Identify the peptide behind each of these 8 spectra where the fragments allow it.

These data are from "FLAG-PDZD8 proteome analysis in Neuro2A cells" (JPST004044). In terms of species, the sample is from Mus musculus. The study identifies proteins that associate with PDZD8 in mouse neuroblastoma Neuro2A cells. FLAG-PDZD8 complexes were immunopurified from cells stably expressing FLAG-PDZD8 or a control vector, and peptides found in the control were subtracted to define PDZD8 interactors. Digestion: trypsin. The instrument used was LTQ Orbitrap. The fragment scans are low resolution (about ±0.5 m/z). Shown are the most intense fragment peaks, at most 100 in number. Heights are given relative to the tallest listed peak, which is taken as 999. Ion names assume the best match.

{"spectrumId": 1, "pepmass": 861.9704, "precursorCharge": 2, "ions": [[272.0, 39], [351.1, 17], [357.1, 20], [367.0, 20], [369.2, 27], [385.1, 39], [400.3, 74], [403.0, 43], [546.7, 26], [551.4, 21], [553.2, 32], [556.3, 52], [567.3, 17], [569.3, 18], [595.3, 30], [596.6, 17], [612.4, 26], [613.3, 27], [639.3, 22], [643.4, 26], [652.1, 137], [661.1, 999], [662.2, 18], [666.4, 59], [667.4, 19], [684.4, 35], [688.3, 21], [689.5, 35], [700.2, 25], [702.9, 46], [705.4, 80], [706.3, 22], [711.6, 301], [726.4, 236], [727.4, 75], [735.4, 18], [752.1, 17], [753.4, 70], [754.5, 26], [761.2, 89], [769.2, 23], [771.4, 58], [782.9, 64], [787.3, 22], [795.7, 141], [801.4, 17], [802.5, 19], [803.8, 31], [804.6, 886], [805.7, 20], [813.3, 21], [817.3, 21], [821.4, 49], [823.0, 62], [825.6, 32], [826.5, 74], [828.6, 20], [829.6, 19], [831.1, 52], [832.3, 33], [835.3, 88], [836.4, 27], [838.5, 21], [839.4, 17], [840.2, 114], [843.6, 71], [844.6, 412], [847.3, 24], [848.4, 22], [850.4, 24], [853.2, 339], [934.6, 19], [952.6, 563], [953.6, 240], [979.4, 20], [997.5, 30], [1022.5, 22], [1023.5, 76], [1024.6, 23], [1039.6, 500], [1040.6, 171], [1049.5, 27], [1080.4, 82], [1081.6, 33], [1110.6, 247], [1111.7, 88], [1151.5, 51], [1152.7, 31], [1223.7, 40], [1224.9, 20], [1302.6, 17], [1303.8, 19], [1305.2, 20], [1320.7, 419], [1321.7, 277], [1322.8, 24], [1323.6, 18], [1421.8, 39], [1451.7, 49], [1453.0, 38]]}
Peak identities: y_12++ at 661.1, y_15++ at 804.6, y_8 at 952.6, y_9 at 1039.6, y_12 at 1320.7, parent-H2O++ at 853.2, y_13++ at 711.6, y_12 M+1 at 1321.7, y_10 at 1110.6, y_8 M+1 at 953.6, y_6 at 726.4, y_9 M+1 at 1040.6, y_15-H2O++ at 795.7, y_12-H2O++ at 652.1, y_14++ at 761.2, y_10 M+1 at 1111.7, y_6 M+1 at 727.4, y_3 at 400.3, b_8-H2O at 753.4, b_7-H2O at 666.4, b_8 at 771.4, b_14 at 1451.7, y_11 at 1223.7, b_4-H2O at 385.1, y_13 at 1421.8, b_7 at 684.4, b_10 at 997.5, b_6-H2O at 595.3, b_6 at 613.3, b_9-H2O at 850.4, y_9-NH3 at 1022.5, y_7-NH3 at 838.5, b_10-H2O at 979.4, y_11 M+1 at 1224.9
Likeliest peptide: N(deam)SVTPLASPEPTKKPR (98%)
Calculated mass: 1721.9312 Da
Intensity explained: 71%
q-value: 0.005
Organism: Mus musculus

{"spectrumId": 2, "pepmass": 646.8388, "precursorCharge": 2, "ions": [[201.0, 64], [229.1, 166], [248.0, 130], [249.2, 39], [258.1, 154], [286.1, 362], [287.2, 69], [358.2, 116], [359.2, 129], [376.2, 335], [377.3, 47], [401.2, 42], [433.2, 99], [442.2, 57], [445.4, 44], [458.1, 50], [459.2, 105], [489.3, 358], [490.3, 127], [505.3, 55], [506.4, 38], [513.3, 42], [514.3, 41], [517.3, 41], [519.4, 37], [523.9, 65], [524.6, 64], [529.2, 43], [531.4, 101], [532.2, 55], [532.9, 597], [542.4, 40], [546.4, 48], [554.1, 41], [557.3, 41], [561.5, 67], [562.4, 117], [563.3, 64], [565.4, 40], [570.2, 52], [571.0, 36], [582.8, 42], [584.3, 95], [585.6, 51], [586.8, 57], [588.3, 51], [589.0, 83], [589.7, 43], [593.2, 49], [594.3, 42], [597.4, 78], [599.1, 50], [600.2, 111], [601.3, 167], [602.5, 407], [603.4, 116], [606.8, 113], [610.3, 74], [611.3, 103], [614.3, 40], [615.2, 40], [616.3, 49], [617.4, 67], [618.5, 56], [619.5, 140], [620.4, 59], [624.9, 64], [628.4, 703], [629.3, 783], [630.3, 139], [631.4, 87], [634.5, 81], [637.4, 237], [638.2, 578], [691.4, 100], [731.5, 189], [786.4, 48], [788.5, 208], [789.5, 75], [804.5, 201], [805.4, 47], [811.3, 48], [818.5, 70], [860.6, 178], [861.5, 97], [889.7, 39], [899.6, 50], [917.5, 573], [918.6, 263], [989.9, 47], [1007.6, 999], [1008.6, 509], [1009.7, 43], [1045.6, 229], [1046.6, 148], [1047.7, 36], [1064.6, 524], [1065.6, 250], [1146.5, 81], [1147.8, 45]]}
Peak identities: y_8++ at 532.9, parent-H2O++ at 638.2, y_7 at 917.5, y_8 at 1064.6, y_5 at 602.5, y_4 at 489.3, y_3 or b_3 at 376.2, y_7 M+1 at 918.6, y_8 M+1 at 1065.6, b_8 at 1045.6, y_6 at 788.5, b_6 at 804.5, b_2 at 229.1, y_3-NH3 or b_3-NH3 at 359.2, y_4 M+1 at 490.3, y_5 M+1 at 603.4, b_3-H2O or y_3-H2O at 358.2, y_7++ at 459.2, b_5 at 691.4, b_9 at 1146.5, y_6 M+1 at 789.5, b_4 at 505.3, b_6-H2O at 786.4, b_6 M+1 at 805.4
Likeliest peptide: VEFEE(cam)LLQTK (25%); or VEFE(cam)ELLQTK (15%); or VE(cam)FEELLQTK (10%); or (cam)-VEFEELLQTK (10%)
Localization is not certain.

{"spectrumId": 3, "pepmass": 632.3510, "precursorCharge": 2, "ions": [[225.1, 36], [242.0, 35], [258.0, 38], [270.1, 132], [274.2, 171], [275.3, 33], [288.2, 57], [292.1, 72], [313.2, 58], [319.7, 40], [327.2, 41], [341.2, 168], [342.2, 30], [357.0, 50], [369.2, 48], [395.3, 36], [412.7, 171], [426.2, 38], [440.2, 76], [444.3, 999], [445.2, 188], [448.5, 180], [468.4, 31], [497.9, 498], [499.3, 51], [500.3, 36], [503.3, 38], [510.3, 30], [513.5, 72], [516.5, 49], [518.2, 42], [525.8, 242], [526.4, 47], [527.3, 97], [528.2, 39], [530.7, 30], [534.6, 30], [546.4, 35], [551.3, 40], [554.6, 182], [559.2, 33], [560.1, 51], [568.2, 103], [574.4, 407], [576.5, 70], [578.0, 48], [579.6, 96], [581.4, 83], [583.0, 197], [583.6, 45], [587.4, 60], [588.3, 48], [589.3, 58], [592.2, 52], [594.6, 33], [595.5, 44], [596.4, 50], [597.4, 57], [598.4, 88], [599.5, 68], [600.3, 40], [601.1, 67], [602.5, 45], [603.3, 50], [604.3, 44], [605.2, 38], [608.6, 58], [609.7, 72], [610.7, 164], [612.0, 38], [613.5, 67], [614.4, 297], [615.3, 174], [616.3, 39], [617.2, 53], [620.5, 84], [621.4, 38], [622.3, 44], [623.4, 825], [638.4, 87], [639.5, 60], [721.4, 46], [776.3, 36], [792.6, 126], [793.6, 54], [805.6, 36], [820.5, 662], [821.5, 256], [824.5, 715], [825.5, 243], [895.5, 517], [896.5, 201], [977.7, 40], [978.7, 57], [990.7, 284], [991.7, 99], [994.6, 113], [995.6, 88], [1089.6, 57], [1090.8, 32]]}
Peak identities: y_4 at 444.3, parent-H2O++ at 623.4, y_6 at 824.5, b_7 at 820.5, y_7 at 895.5, y_8++ at 497.9, b_7 M+1 at 821.5, y_6 M+1 at 825.5, y_7 M+1 at 896.5, y_10++ at 583.0, y_4 M+1 at 445.2, y_9++ at 554.6, y_7++ at 448.5, b_3 at 270.1, a_7 at 792.6, y_8 at 994.6, y_8 M+1 at 995.6, y_5 at 638.4, b_4 at 369.2
Likeliest peptide: VGIVAWH(cam)PTAR (90%)
Calculated mass: 1262.6884 Da
Intensity explained: 52%
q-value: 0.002
Organism: Mus musculus

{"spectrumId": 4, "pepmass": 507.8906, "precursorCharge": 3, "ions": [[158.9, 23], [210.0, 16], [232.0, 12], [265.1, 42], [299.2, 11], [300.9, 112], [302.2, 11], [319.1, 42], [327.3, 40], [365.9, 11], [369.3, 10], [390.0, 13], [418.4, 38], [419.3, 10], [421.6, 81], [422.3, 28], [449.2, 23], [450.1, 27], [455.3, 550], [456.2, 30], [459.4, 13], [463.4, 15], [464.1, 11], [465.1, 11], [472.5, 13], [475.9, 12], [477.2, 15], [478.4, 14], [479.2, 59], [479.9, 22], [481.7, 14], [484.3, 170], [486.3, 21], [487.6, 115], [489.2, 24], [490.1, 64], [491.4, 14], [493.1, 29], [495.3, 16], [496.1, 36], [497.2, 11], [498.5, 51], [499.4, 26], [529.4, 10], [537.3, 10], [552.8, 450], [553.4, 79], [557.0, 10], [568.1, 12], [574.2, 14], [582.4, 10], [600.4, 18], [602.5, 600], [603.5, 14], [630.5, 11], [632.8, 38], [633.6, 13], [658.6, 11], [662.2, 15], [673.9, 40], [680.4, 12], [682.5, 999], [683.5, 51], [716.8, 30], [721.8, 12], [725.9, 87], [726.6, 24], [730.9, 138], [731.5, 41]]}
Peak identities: y_10++ at 682.5, y_9++ at 602.5, y_10+++ at 455.3, y_8++ at 552.8, y_11+++ at 484.3, y_4++ or b_3-H2O at 300.9, y_11++ at 725.9, y_6++ at 421.6, y_7++ at 479.2, b_3 at 319.1
Likeliest peptide: ASC(cam)VFDIEAC(cam)H(cam)R (70%)

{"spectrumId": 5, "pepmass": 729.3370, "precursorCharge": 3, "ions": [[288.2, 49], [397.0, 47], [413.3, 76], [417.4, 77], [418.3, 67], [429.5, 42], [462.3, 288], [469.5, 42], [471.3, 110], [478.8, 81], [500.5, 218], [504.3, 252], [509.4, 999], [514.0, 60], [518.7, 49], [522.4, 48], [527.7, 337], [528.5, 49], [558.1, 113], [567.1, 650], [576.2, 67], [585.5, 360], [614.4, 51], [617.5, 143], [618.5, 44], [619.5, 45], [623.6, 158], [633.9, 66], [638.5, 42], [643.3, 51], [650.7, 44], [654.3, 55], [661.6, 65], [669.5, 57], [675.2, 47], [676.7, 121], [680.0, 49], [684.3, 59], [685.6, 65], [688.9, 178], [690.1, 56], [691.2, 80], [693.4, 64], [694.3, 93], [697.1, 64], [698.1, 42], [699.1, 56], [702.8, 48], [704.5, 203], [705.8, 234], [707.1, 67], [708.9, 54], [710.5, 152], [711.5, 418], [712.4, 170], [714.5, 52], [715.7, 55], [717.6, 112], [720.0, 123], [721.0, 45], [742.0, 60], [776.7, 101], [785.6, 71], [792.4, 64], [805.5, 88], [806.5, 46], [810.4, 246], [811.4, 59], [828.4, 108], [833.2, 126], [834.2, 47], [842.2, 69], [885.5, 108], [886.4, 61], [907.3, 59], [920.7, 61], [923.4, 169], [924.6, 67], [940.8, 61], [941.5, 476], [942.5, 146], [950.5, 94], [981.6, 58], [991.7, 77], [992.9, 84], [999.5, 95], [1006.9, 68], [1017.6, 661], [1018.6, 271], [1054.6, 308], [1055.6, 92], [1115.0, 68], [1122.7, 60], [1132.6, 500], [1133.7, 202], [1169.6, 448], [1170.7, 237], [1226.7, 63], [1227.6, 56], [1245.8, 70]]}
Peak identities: y_9++ at 509.4, y_9 at 1017.6, y_10++ at 567.1, y_10 at 1132.6, b_9 at 941.5, b_11 at 1169.6, b_11++ at 585.5, b_10++ at 527.7, b_10 at 1054.6, y_9 M+1 at 1018.6, y_4 at 504.3, b_8-H2O at 810.4, b_11 M+1 at 1170.7, y_6 at 704.5, y_10 M+1 at 1133.7, b_9-H2O at 923.4, y_11++ at 623.6, b_9 M+1 at 942.5, y_5 at 617.5, b_9++ at 471.3, b_8 at 828.4, b_17++ at 885.5, b_10 M+1 at 1055.6, y_7 at 805.5, b_10-H3PO4++ at 478.8, y_3 at 417.4, y_11 at 1245.8, b_12++ at 633.9, y_8 at 920.7, b_14++ at 742.0, b_6 at 654.3, b_7-H3PO4 at 643.3, y_12++ at 680.0, y_7 M+1 at 806.5, y_5 M+1 at 618.5
Likeliest peptide: RGS(ph)GDTSSLIDPDTSLSELR (70%); or RGSGDTS(ph)SLIDPDTSLSELR (15%); or RGSGDT(ph)SSLIDPDTSLSELR (5%)
Localization is not certain.
Organism: Mus musculus

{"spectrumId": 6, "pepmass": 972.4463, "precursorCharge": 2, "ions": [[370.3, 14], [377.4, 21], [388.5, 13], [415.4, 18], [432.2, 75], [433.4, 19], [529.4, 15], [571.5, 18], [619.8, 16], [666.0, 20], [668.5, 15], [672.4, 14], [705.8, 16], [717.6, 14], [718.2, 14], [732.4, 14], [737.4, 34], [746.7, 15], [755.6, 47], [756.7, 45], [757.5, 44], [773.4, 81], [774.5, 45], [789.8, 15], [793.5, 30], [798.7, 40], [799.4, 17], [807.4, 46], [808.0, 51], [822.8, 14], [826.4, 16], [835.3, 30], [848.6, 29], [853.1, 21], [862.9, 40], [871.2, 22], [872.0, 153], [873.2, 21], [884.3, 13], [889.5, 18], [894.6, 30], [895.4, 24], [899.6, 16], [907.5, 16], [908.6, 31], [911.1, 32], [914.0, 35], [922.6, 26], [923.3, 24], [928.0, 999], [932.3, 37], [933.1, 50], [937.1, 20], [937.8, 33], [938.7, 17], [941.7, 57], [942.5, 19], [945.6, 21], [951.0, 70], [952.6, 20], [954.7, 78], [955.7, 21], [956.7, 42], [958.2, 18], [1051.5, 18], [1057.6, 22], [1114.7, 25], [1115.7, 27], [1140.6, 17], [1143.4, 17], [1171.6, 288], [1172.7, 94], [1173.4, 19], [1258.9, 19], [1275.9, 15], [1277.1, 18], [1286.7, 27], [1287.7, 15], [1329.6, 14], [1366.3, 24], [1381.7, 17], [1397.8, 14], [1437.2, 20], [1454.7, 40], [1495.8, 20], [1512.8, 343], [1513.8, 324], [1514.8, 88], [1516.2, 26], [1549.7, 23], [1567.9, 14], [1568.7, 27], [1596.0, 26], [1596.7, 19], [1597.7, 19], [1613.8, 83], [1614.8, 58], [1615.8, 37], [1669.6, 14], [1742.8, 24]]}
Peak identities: y_13 at 1512.8, y_13 M+1 at 1513.8, y_10 at 1171.6, y_10 M+1 at 1172.7, y_14 at 1613.8, b_7 at 773.4, b_4 at 432.2, y_14 M+1 at 1614.8, b_7-H2O at 755.6, y_14++ at 807.4, b_7 M+1 at 774.5, b_13 at 1454.7, y_6 at 793.5, y_7 at 894.6, y_11 at 1286.7, y_9 at 1114.7, b_14-H2O at 1549.7, y_8 at 1057.6, y_3 at 377.4, b_4 M+1 at 433.4, y_11 M+1 at 1287.7
Likeliest peptide: TTKTPEDGGYTC(pam)EITEK (85%)
Calculated mass: 1942.8830 Da
Intensity explained: 36%
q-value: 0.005
Organism: Mus musculus

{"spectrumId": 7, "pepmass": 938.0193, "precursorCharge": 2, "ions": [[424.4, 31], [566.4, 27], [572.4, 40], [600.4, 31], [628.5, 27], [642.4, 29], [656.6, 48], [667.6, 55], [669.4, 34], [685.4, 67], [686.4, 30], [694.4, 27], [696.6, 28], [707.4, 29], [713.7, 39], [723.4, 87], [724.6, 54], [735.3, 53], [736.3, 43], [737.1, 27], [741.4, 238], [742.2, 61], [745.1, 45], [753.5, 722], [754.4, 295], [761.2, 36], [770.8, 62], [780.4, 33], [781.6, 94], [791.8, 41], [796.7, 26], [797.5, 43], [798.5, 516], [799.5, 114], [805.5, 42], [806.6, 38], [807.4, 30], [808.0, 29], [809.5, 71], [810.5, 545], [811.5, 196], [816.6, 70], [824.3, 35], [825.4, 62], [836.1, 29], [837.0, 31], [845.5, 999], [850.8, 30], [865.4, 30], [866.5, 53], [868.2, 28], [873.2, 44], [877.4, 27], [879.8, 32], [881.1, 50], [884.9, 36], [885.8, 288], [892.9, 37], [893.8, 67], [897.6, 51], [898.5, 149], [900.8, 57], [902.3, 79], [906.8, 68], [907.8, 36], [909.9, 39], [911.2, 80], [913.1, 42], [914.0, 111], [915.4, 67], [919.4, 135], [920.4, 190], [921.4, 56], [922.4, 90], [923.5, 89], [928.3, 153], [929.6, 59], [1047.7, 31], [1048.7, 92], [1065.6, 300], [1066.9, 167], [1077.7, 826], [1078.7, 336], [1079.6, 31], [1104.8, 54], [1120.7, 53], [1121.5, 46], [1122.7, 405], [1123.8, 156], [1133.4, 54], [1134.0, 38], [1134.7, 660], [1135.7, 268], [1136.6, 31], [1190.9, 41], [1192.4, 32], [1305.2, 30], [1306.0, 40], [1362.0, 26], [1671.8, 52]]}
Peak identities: y_12 at 1077.7, y_9 at 753.5, b_7 at 798.5, b_10 at 1122.7, y_12 M+1 at 1078.7, y_9 M+1 at 754.4, b_10 M+1 at 1123.8, b_7 M+1 at 799.5, b_7-NH3 at 781.6, b_6 at 685.4, b_10-H2O at 1104.8, y_10 at 866.5, b_7-H2O at 780.4, b_4-H2O at 424.4, b_6 M+1 at 686.4, b_8-H2O at 877.4
Likeliest peptide: (cam)-ILSAENIPNLPPGGGLAGK (40%)

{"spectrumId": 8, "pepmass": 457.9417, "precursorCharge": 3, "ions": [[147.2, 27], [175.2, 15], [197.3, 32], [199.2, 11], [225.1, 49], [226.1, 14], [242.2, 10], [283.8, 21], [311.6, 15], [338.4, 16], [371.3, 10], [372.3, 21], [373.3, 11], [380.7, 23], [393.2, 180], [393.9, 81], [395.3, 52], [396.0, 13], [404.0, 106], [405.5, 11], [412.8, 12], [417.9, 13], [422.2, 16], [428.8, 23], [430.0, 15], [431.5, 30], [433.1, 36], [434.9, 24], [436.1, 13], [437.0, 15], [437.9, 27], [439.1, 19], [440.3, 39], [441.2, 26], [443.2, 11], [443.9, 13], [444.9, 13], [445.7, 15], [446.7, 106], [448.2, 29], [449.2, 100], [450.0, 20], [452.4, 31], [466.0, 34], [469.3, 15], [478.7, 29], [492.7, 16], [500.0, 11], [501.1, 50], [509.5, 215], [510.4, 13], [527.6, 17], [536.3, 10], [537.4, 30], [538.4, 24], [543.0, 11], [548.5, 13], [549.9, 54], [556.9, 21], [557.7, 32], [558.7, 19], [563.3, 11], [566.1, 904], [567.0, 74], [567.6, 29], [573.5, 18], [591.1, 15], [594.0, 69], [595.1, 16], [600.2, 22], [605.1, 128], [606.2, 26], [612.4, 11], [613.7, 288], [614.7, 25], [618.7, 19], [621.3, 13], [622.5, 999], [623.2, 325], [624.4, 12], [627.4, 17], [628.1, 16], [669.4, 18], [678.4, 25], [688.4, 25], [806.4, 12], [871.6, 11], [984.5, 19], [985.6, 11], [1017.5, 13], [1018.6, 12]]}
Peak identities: y_11++ at 622.5, y_10++ or y_5 at 566.1, b_11++ or y_11-H2O++ at 613.7, y_9++ at 509.5, b_7++ at 404.0, b_2-NH3 at 225.1, y_8++ at 466.0, y_1 at 147.2, y_6++ at 380.7, y_5++ at 283.8, y_3 at 372.3
Likeliest peptide: KLISGIH(cam)PPPQK (90%)
Calculated mass: 1370.8034 Da
Intensity explained: 52%
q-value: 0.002
Organism: Mus musculus